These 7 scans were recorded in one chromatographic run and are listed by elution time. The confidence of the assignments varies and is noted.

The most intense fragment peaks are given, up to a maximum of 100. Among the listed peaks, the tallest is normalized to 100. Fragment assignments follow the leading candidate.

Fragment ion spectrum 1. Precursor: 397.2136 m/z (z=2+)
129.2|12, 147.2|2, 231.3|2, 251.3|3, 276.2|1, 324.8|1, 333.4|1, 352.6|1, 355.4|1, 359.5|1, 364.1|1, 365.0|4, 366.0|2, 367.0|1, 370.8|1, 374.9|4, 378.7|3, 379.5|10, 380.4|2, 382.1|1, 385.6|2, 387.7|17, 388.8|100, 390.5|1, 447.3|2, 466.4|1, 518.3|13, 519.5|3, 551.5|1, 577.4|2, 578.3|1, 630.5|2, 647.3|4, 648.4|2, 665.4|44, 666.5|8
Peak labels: 447.3 = y_4 | 665.4 = y_6 +FA | 129.2 = y_1-H2O | 518.3 = y_5 or b_5 | 666.5 = y_6 iso1
Peptide: KFAGNEK 0.90
Cleavages seen: 2 of 6
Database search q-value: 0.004

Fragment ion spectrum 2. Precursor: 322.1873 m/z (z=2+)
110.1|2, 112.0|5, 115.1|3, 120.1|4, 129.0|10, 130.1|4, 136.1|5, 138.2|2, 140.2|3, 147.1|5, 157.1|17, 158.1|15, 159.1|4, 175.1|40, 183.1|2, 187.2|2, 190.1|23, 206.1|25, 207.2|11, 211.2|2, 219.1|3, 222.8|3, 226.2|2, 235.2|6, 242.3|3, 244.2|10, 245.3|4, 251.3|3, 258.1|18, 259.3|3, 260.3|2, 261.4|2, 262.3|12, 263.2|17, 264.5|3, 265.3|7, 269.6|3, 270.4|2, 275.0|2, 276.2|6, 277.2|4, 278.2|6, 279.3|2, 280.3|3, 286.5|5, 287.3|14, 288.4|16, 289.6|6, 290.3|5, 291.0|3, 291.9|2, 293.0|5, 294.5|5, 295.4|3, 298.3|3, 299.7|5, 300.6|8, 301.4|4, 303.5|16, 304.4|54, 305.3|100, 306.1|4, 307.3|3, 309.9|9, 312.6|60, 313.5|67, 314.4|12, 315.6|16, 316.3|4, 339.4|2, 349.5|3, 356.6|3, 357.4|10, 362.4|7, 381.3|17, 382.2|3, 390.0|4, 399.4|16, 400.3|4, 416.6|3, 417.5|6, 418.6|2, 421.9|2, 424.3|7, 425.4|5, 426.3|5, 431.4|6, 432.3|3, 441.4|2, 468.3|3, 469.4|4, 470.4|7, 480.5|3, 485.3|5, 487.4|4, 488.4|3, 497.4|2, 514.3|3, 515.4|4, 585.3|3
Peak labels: none
Peptide: unassigned

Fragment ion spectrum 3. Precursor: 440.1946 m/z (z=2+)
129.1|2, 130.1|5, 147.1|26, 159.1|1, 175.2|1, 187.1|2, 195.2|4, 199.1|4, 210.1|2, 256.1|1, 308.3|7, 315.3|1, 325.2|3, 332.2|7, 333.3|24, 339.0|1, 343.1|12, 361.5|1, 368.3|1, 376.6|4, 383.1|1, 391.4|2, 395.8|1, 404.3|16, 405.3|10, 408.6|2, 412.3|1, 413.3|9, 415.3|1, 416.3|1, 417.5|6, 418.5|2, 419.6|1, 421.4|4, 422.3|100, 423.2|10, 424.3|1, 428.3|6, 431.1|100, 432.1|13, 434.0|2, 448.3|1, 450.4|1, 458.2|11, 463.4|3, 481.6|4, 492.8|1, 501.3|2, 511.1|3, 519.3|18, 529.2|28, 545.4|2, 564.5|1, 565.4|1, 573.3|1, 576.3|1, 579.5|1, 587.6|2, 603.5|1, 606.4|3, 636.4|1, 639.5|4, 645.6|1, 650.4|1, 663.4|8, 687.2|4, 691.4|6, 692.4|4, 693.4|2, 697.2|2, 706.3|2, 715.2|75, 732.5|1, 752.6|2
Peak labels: 147.1 = y_1 +K | 333.3 = y_2 +W | 404.3 = y_3 +A | 519.3 = y_4 +D | 606.4 = y_5 +S | 663.4 = y_6 +G | 332.2 = y_6^2+ | 130.1 = y_1-NH3 | 199.1 = b_2-H2O | 343.1 = b_4-H2O | 458.2 = b_5-H2O | 529.2 = b_6-H2O | 715.2 = b_7-H2O | 431.1 = precursor-H2O^2+
Peptide: ESGSDAWK 0.95
Cleavages seen: 6 of 7
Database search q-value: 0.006

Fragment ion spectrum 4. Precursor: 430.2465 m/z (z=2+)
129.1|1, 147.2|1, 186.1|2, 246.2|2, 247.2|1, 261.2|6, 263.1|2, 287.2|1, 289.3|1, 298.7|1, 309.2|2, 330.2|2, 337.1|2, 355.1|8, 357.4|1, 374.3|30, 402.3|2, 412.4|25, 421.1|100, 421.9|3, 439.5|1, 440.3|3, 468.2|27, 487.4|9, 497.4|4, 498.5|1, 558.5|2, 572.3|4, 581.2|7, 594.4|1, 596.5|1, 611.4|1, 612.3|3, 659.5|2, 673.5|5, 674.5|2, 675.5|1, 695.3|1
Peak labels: 261.2 = y_2 +NK | 374.3 = y_3 +I | 487.4 = y_4 +I | 659.5 = y_6 +TA | 355.1 = b_4-H2O | 468.2 = b_5-H2O | 421.1 = precursor-H2O^2+
Peptide: EATAIINK 0.95
Cleavages seen: 4 of 7
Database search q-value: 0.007

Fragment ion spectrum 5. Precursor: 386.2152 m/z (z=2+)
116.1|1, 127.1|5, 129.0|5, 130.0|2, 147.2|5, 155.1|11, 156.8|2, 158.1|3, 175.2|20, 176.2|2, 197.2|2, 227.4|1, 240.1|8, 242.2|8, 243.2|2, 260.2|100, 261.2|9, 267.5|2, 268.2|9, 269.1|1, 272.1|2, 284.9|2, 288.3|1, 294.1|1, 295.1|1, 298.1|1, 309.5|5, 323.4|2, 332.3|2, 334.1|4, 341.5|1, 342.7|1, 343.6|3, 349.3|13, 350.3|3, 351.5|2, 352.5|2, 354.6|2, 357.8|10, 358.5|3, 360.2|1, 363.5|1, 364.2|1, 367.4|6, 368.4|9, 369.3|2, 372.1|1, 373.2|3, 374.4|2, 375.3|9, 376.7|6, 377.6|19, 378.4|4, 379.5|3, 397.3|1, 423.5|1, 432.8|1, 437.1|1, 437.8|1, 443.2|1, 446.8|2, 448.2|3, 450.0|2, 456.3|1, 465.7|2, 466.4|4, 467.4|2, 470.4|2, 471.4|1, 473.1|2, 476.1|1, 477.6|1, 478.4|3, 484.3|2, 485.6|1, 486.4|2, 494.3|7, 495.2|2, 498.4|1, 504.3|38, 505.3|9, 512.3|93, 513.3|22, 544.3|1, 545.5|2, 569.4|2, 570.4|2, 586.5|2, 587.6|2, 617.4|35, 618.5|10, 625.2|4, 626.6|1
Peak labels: 147.2 = y_1 +K | 260.2 = y_2 +I | 375.3 = y_3 +D | 504.3 = y_4 +E | 617.4 = y_5 +I | 357.8 = y_6^2+ +P | 155.1 = b_2 +GP | 268.2 = b_3 +I | 512.3 = b_5 +ED | 242.2 = y_2-H2O | 494.3 = b_5-H2O | 127.1 = a_2 | 484.3 = a_5 | 377.6 = precursor-H2O^2+ | 495.2 = b_5-H2O iso1 | 505.3 = y_4 iso1 | 513.3 = b_5 iso1 | 618.5 = y_5 iso1
Peptide: GPIEDIK 0.95
Cleavages seen: 6 of 6
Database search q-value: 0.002

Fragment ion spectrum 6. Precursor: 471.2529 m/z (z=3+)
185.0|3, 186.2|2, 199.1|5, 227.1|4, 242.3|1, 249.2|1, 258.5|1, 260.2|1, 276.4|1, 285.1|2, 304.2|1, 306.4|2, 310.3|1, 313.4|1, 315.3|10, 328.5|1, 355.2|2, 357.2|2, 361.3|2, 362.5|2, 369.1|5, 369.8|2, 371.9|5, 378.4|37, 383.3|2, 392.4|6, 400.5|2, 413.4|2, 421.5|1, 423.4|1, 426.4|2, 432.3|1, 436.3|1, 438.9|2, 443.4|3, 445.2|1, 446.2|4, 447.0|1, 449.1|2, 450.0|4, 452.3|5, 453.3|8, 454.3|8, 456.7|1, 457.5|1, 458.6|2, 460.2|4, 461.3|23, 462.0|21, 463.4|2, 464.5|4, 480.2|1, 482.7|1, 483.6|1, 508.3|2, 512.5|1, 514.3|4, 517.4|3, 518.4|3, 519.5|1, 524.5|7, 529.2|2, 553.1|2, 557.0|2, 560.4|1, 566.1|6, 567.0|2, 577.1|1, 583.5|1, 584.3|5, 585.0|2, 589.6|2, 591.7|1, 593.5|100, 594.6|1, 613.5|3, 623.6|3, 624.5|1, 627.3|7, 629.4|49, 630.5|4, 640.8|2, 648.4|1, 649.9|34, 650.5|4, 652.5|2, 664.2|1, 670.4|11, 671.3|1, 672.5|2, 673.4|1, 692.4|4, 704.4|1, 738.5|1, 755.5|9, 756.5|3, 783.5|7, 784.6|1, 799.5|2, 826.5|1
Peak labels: none
Peptide: not identified

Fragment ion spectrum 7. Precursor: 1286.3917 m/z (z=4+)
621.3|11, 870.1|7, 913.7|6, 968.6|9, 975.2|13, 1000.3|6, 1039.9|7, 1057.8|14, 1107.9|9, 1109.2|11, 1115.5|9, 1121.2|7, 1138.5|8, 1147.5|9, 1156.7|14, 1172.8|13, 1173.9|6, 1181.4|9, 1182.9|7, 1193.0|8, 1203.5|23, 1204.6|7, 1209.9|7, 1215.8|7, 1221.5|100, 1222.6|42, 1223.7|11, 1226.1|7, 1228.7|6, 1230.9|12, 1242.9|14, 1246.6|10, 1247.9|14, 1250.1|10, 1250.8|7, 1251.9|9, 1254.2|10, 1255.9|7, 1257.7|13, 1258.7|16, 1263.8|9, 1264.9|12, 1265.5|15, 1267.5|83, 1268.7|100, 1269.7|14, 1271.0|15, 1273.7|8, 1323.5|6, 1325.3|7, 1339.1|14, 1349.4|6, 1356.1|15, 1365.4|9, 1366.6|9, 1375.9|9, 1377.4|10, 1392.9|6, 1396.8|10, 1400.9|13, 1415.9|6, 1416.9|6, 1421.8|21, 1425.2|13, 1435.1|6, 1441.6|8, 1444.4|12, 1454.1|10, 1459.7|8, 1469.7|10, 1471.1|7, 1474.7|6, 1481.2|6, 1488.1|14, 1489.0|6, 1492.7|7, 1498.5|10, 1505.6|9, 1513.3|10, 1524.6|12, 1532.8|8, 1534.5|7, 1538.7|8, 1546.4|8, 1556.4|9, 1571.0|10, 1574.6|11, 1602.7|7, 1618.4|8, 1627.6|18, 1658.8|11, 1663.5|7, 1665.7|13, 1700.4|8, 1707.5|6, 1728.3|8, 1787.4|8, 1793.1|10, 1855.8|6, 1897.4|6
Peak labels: none
Peptide: not identified

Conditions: Organism: Magallana gigas. Sample details: material: gill mitochondria. The peptides come from proteins digested with trypsin. Peptides were fragmented with CID. MS2 resolution: low (0.5 m/z tolerance).